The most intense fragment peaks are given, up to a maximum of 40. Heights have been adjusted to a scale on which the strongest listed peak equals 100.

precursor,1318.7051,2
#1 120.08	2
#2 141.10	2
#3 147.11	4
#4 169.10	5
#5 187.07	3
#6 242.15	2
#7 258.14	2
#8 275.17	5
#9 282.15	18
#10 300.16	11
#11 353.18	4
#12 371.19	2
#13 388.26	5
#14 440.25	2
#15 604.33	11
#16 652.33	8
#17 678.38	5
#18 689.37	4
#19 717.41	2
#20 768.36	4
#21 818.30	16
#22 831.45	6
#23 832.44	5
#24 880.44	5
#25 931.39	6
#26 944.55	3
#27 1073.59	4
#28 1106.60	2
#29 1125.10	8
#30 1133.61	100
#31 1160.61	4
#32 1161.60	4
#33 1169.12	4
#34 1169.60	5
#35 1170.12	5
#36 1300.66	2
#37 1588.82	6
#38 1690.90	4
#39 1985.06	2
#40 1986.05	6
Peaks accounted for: 147.11 y1 +K, 275.17 y2 +Q, 388.26 y3 +I, 604.33 y5 +SE, 717.41 y6 +I, 831.45 y7 +N, 944.55 y8 +L, 1073.59 y9 +E, 1160.61 y10 +S, 1588.82 y14, 1985.06 y18, 1133.61 y21^2 +PPS, 1169.12 y22^2 +A, 187.07 b2 +EG, 300.16 b3 +L, 371.19 b4 +A, 652.33 b7 +PPS, 258.14 y2-NH3, 1125.10 y21-NH3^2, 282.15 b3-H2O, 353.18 b4-H2O, 141.10 AP-CO internal, 169.10 AP internal, 242.15 IQ internal
First choice: EGLAPPSPSLVSDLLSELNISEIQK (very strong)
Modified residues: none; Matched intensity: 74%; From protein: Protein bicaudal D homolog 2 (BICD2, Q8TD16); Location: 323-347; Taxon: Homo sapiens; Precursor neutral mass: 2635.396 Da

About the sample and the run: The sample comes from Homo sapiens. The sample: material: cell line; strain: A2780CP70. Protease: trypsin. Which fragmentation method? HCD.